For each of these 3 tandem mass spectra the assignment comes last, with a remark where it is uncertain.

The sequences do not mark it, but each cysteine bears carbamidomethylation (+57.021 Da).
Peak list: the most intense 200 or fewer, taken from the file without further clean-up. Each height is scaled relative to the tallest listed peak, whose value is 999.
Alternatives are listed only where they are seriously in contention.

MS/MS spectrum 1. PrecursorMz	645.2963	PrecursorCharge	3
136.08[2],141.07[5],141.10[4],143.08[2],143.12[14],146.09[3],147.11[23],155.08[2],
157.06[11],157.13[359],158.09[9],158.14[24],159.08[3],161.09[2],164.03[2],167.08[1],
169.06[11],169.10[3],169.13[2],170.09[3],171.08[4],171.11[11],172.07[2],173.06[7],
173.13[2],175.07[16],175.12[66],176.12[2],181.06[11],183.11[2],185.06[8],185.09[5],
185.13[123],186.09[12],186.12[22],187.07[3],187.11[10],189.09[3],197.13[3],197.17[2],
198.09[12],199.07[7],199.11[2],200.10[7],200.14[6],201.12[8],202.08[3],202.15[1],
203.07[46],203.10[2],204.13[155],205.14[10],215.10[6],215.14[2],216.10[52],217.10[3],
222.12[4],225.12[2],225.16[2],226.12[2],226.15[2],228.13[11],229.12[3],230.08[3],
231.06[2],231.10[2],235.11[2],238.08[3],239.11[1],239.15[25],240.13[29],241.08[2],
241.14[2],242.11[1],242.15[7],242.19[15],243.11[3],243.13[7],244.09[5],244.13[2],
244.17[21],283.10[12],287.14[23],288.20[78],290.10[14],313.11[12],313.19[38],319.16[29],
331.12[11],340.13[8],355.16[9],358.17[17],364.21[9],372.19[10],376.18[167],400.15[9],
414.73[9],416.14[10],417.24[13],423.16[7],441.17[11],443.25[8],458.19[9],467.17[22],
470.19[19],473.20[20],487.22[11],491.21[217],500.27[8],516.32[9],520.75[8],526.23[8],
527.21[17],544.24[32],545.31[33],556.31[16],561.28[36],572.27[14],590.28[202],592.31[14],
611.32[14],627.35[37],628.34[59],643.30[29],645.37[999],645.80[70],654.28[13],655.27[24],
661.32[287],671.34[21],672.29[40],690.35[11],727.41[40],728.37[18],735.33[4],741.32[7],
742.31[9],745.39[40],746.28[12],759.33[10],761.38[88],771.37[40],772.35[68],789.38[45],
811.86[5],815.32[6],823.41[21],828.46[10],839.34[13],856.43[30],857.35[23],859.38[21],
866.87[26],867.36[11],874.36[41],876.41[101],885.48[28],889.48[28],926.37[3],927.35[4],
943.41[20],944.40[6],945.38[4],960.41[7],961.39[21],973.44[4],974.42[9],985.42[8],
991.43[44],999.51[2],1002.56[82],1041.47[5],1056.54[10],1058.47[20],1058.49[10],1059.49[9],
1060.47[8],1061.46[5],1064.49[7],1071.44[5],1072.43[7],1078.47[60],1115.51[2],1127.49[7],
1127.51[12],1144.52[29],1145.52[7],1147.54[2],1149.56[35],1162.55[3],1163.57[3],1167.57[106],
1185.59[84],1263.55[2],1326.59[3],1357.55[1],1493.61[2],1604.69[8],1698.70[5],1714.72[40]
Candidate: AIQKDDGQSDSQAVDGDGK
ID confidence: confident, 99%
Peak assignments: 143.12 int(AV-28), 147.11 y1, 157.13 a2, 158.09 int(GQ-28), 158.14 a2+i, 171.11 int(AV), 173.06 int(DG), 175.07 int(SD-28), 185.06 int(SD-18), 185.13 b2, 186.09 int(GQ), 186.12 y2-18, 187.11 y2-17, 198.09 int(QS-18), 200.10 int(QA), 203.07 int(SD), 204.13 y2, 205.14 y2+i, 215.10 int(VD), 216.10 int(QS), 217.10 int(QS)+i, 230.08 int(GDG), 231.06 int(DD), 242.15 int(IQ), 244.13 int(KD), 287.14 int(SQA), 290.10 int(SDS), 313.11 int(QSD-18), 313.19 b3, 319.16 y3, 331.12 int(QSD), 358.17 y4-18, 372.19 int(QKD), 376.18 y4, 473.20 y5-18, 487.22 y10-18(2+), 491.21 y5, 556.31 b5, 572.27 y6-18, 590.28 y6, 643.30 y7-18, 661.32 y7, 671.34 b6, 771.37 y8-18, 772.35 y8-17, 789.38 y8, 856.43 b8, 859.38 y9-17, 866.87 y17-17(2+), 876.41 y9, 991.43 y10, 1058.47 b10, 1078.47 y11, 1127.51 b11-18, 1263.55 y13, 1326.59 b13-18, 1493.61 y15

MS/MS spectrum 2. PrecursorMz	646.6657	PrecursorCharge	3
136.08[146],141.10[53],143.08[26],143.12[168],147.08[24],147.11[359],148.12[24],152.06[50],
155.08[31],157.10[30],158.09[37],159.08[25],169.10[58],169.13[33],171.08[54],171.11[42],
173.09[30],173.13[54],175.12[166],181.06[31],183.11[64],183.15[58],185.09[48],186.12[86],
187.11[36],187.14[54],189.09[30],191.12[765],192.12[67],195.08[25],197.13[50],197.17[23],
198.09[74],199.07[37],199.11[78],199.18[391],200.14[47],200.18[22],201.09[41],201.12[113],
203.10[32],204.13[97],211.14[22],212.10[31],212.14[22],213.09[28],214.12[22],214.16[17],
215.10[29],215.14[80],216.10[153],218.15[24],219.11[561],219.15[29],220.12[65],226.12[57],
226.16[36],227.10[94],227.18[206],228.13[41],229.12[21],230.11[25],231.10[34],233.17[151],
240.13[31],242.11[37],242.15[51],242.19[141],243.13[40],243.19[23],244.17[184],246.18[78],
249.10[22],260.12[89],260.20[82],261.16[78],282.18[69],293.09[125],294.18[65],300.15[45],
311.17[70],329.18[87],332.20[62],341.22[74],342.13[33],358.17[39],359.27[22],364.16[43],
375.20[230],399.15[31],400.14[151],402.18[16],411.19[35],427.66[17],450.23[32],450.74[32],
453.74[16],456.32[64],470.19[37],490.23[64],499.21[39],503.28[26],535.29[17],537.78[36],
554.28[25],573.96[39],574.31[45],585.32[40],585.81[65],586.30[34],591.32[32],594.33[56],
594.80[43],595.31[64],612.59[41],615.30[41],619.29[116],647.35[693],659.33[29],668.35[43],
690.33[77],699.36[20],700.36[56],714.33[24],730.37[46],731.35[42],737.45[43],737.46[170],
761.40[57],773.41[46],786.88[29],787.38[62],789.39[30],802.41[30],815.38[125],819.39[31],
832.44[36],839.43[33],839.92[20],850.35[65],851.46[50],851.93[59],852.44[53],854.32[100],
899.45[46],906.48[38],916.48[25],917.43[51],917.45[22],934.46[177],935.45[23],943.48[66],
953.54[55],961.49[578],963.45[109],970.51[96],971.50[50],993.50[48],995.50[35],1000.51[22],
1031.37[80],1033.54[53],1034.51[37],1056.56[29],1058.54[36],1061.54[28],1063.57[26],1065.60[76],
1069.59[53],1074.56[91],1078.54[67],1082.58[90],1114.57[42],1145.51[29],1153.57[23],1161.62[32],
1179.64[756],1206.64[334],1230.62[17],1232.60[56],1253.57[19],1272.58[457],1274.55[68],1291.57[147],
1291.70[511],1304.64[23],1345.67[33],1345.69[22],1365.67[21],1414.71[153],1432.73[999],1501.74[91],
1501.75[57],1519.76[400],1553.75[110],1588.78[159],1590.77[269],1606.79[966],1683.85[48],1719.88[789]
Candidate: GLQAFCSLRKSSPGTSNK
ID confidence: possible, 50%
Peak assignments: 143.12 a2, 147.11 y1, 148.12 y1+i, 171.11 b2, 261.16 y2, 659.33 b12-18(2+), 668.35 b12(2+), 690.33 y7, 787.38 b15-17(2+), 839.43 b16(2+), 1033.54 b9, 1161.62 b10, 1230.62 b11-18, 1414.71 b13-18, 1432.73 b13

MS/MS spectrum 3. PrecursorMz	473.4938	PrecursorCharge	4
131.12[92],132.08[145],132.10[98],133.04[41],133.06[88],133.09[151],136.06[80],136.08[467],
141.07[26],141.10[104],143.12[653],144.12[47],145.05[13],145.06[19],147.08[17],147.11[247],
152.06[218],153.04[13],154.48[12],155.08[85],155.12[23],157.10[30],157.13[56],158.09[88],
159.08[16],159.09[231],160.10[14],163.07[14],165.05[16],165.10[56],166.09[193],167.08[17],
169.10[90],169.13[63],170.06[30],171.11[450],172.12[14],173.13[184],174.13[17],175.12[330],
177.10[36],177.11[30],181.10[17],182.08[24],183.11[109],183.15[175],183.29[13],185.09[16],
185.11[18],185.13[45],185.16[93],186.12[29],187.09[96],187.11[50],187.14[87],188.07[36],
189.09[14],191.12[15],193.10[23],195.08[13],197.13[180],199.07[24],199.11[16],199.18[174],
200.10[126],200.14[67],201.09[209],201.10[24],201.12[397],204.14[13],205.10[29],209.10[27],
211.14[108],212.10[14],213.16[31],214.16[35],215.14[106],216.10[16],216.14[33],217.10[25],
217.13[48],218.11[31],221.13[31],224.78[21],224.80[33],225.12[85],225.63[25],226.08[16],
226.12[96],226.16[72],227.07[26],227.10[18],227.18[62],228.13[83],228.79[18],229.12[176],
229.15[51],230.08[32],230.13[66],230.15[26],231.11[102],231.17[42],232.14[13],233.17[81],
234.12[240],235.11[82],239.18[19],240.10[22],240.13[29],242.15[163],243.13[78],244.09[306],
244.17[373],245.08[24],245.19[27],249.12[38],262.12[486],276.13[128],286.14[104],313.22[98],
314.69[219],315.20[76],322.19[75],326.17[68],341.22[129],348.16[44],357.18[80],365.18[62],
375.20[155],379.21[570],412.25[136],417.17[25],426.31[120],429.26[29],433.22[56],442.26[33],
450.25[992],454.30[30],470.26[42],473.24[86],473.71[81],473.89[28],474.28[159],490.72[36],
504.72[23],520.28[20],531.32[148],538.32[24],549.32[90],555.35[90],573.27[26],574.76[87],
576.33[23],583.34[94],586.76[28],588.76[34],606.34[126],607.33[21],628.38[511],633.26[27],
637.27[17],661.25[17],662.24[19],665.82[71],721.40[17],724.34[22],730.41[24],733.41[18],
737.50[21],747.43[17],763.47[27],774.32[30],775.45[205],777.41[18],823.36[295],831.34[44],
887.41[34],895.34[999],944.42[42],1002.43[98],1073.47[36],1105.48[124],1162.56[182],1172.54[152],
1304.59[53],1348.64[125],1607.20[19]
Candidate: VADYMNHLIDIGVAGFR
ID confidence: confident, 99%
Peak assignments: 136.08 imm(Y), 143.12 a2, 144.12 a2+i, 158.09 y1-17, 171.11 b2, 172.12 b2+i, 175.12 y1, 225.63 y4(2+), 228.13 int(GVA), 276.13 int(AGF), 286.14 b3, 322.19 y2, 341.22 int(IGVA), 375.20 int(VAGF), 379.21 y3, 433.22 y4-17, 450.25 y4, 549.32 y5, 606.34 y6, 831.34 b7, 944.42 b8, 1172.54 b10

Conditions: Source species: Mus musculus. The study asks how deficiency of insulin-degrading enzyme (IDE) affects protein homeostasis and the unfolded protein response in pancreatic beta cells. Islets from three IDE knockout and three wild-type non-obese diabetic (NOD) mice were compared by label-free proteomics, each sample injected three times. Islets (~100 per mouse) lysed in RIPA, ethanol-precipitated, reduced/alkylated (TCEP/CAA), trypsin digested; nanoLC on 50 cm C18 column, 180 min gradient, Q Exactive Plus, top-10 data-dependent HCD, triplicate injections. Proteins were digested with trypsin. Peaks come from MaxQuant's processed lists, in which most multiply charged fragments are given as 1+.